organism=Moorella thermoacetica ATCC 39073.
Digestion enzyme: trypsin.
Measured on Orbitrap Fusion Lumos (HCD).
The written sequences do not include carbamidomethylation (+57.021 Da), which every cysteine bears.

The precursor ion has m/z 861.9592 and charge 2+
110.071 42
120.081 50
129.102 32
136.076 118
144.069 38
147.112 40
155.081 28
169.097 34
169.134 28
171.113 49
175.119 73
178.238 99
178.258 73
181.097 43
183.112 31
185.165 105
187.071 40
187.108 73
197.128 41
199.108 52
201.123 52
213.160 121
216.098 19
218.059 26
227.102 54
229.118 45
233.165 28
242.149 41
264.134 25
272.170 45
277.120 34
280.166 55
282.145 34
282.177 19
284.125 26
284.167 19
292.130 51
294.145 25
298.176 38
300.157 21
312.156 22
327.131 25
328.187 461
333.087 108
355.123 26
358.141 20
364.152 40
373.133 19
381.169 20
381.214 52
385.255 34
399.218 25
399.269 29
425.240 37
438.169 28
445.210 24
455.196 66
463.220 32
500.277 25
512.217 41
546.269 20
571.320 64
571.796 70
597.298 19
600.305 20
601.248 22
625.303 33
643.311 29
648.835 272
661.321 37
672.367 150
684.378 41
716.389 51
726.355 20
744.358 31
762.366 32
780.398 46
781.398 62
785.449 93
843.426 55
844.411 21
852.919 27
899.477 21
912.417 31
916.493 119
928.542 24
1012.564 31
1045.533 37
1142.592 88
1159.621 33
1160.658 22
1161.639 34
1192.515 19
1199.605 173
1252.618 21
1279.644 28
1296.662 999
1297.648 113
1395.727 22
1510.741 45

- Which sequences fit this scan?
  #1 VLDVPGPEMITGELPR - very strong

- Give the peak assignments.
  PG internal at 155.081; VP-28 internal at 169.134; y1 at 175.119; a2 at 185.165; GE internal at 187.071; VP internal at 197.128; PE-28 internal at 199.108; LD-28 internal at 201.123; b2 at 213.160; PE internal at 227.102; LD internal at 229.118; y2 at 272.170; GEL-18 internal at 282.145; GPE internal at 284.125; GEL internal at 300.157; DVP internal at 312.156; b3 at 328.187; PEM internal at 358.141; y3 at 385.255; LDVP internal at 425.240; PGPEM internal at 512.217; y5 at 571.320; y10(2+) at 571.796; y11(2+) at 600.305; PGPEMI internal at 625.303; y12(2+) at 648.835; y6 at 672.367; y7 at 785.449; y8 at 916.493; y9 at 1045.533; y10 at 1142.592; y11 at 1199.605; y12-17 at 1279.644; y12 at 1296.662; y13 at 1395.727; y14 at 1510.741

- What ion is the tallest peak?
  m/z 1296.662 = y12; the last 12 residues (PGPEMITGELPR), charge 1+.